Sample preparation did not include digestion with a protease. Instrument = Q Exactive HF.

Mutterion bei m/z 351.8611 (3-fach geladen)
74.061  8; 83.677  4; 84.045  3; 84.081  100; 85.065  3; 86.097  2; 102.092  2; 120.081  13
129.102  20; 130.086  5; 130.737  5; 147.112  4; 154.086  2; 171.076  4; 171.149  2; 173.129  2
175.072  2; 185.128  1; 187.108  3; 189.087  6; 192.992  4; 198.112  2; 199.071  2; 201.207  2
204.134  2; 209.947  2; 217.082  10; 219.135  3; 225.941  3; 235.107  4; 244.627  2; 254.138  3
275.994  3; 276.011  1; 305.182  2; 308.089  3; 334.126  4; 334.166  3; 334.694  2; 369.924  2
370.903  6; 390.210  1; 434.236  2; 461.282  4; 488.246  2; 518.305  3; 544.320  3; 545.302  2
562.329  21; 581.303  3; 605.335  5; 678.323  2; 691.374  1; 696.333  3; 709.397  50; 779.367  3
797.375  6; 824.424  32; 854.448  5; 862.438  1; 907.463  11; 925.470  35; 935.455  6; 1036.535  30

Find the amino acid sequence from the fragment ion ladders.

Taking the precursor at m/z 351.8611 with its charge of 3+, we get a neutral mass of 1052.561 Da.

y fragments, read from the C-terminus, starting with one water and one proton (19.018):
y1 147.112: +128.094 = K
y2 204.134: +57.022 = G
y3 305.182: +101.048 = T
y4 461.282: +156.100 = R
y5 562.329: +101.047 = T
y6 709.397: +147.068 = F
y7 824.424: +115.027 = D
y8 925.470: +101.046 = T
Difference between MH+ and the last y ion: 128.10 = K

The match is the peptide KTDFTRTGK. Its calculated mass is 1052.561 Da.

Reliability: 99%
Peak labels:
| m/z | ion |
|---|---|
| 74.061 | y1++ |
| 84.081 | imm(K-NH3) |
| 120.081 | imm(F) |
| 129.102 | y1-H2O+ |
| 130.086 | y1-NH3+ |
| 147.112 | y1+ |
| 187.108 | y2-NH3+ |
| 204.134 | y2+ |
| 305.182 | y3+ |
| 461.282 | y4+ |
| 544.320 | y5-H2O+ |
| 545.302 | y5-NH3+ |
| 562.329 | y5+ |
| 709.397 | y6+ |
| 824.424 | y7+ |
| 907.463 | b8+ |
| 925.470 | y8+ |